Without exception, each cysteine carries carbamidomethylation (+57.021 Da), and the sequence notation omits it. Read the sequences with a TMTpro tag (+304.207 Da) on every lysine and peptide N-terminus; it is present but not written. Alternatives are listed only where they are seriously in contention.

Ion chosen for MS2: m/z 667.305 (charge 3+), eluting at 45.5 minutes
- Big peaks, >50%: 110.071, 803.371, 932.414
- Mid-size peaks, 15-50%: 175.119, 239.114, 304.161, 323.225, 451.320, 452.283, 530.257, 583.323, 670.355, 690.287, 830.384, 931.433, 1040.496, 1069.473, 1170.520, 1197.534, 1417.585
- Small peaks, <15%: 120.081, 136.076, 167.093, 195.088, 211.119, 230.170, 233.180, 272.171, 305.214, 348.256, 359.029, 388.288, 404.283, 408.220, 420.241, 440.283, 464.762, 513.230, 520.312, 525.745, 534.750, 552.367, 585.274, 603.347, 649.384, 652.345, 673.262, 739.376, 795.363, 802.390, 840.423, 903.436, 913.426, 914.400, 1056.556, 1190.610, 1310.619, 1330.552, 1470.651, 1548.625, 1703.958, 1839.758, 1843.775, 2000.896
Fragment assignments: {"175.119": "y1", "304.161": "y2", "530.257": "y4", "690.287": "y5", "803.371": "y6", "932.414": "y7", "1069.473": "y8", "1170.520": "y9", "1330.552": "y10", "1417.585": "y11", "1548.625": "y12", "452.283": "b1", "583.323": "b2", "670.355": "b3", "830.384": "b4", "931.433": "b5", "534.750": "b6(2+)", "1197.534": "b7", "1310.619": "b8", "1470.651": "b9", "513.230": "y4-NH3", "673.262": "y5-NH3", "914.400": "y7-H2O", "652.345": "b3-H2O", "913.426": "b5-H2O", "525.745": "b6-H2O(2+)", "802.390": "a4", "903.436": "a5", "211.119": "TH-CO internal", "239.114": "TH internal", "110.071": "imm H", "120.081": "imm F", "305.214": "intact tag"}
Ranked matches:
- FMSCTHELCPEER (0.99)
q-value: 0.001
Source protein: Nck-associated protein 1 (Nckap1, P55161)
Residues: 576-588
Species: Rattus norvegicus
Precursor neutral mass: 1998.893 Da
Specificity: one end was not made by the enzyme
Residues the ladder does not order: P10-E11

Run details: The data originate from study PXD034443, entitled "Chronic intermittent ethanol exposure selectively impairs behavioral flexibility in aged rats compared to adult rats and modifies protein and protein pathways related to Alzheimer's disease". Taxon: Rattus norvegicus. Sample conditions: material: hippocampus; time: young adult (8 weeks old at start); tmt mix: ethanol gavage and water gavage rats; fraction: 22. The sample was digested using trypsin. Mass spectrometer used: Q Exactive HF.